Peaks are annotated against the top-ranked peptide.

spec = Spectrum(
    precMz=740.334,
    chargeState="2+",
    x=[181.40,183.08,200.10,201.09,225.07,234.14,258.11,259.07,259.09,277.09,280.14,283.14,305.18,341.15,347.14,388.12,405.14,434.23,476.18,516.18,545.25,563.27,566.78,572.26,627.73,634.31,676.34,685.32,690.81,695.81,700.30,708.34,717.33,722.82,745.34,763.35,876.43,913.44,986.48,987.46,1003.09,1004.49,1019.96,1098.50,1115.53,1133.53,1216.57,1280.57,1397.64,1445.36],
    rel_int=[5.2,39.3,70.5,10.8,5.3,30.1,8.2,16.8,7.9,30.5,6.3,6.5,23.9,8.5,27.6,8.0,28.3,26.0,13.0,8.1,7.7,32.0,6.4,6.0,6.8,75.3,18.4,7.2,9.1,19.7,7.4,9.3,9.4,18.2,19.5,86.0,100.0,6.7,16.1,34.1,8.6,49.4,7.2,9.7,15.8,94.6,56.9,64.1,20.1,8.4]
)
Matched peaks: 234.14: y_2, 305.18: y_3, 434.23: y_4, 563.27: y_5, 634.31: y_6, 763.35: y_7, 876.43: y_8, 1004.49: y_9, 1133.53: y_10, 1280.57: y_11, 200.10: b_2, 347.14: b_3, 476.18: b_4, 717.33: b_6, 545.25: y_5-18, 745.34: y_7-18, 986.48: y_9-18, 987.46: y_9-17, 1115.53: y_10-18, 1216.57: y_11-64, 695.81: y_12-18^2+, 183.08: b_2-17, 283.14: b_3-64, 700.30: b_6-17, 708.34: parent-64^2+, 201.09: EA internal, 258.11: EQ internal, 259.07: M[Oxidation]E-18 internal, 259.09: EE internal, 277.09: M[Oxidation]E internal, 405.14: QM[Oxidation]E internal
Rank 1: AQM[Oxidation]EQLEAEEASK
Match confidence: near certain
Also possible: none
Modified residues: oxidation on M3 | Calculated monoisotopic mass: 1478.6559 Da | Bonds covered: 10 of 12 | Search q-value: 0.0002 | Protein's organism: Saccharomyces cerevisiae | Residues the ladder does not order: A1-Q2, S12-K13

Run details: The biological material was derived from Saccharomyces cerevisiae. The sample: material: affinity pull-down eluate. Digestion: trypsin. MS/MS acquired on Orbitrap Fusion Lumos. Fragment peaks have been charge-reduced to 1+ wherever their charge could be determined.